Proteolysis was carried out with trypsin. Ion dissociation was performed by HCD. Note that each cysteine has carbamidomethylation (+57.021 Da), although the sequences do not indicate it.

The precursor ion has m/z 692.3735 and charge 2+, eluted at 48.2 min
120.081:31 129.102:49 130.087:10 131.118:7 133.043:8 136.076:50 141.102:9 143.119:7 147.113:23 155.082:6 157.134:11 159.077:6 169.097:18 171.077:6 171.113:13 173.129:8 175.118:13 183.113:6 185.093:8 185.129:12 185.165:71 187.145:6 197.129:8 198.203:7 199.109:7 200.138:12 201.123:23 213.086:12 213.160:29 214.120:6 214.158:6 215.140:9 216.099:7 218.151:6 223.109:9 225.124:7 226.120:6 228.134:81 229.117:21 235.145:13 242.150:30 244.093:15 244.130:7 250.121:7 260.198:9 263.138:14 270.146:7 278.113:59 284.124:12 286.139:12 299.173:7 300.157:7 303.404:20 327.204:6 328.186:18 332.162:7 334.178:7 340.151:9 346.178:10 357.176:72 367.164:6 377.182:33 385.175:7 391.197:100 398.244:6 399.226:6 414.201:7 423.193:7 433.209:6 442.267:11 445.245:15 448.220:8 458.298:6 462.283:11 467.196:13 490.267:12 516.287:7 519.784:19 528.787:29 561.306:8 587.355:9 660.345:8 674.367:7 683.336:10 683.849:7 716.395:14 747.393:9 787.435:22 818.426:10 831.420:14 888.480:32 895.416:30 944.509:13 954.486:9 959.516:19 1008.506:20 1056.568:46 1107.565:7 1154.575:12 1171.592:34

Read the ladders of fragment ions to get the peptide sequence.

The precursor, m/z 692.3735 with charge state 2+, has neutral mass 1382.732 Da.

Here is the y series, read from the C-terminus and starting from water plus a proton (19.018):
y1 147.113: +128.095 = K
y2 260.198: +113.085 = L/I
y? 587.355: +327.157 = a gap (residues unknown)
y? 716.395: +129.040 = E
y? 787.435: +71.040 = A
y? 888.480: +101.045 = T
y? 959.516: +71.036 = A
y? 1056.568: +97.052 = P
y? 1171.592: +115.024 = D
Whole peptide (MH+) minus the last y ion: 212.15 = a gap (could be L/I + V, in either order)

b ladder, starting at 1.007 for a proton, read from the N-terminus:
b2 213.160: +212.153 = a gap (could be L/I + V, in either order)
b3 328.186: +115.026 = D

Sequence with mass gaps: [212.153 Da]DPATAE[327.157 Da]LK. Mass does not tell L from I, so L stands for either.

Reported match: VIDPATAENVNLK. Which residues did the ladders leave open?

The gap of 212.153 is VI, calculated 212.152.
The gap of 327.157 is NVN, calculated 327.154.
Peptide mass: 1382.741 Da (calculated).

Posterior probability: 90%
Annotated peaks:
mz,ion
129.102,y1-H2O
130.087,y1-NH3
147.113,y1
185.165,a2
213.160,b2
226.120,internal ATA-H2O
244.130,internal ATA
260.198,y2
270.146,internal PAT
284.124,internal DPA
327.204,internal VNL
328.186,b3
385.175,internal DPAT
414.201,internal AENV
519.784,y10-H2O 2+
528.787,y10 2+
587.355,y5
716.395,y6
787.435,y7
888.480,y8
959.516,y9
1056.568,y10
1154.575,y11-NH3
1171.592,y11
Another precursor seems to contribute: YNVLGTNSIM[+15.9949]EK/2 at m/z 692.84, with b2 278.113, b3 377.182, y3 423.193, b4 490.267, y8 895.416, y9 1008.506, y10 1107.565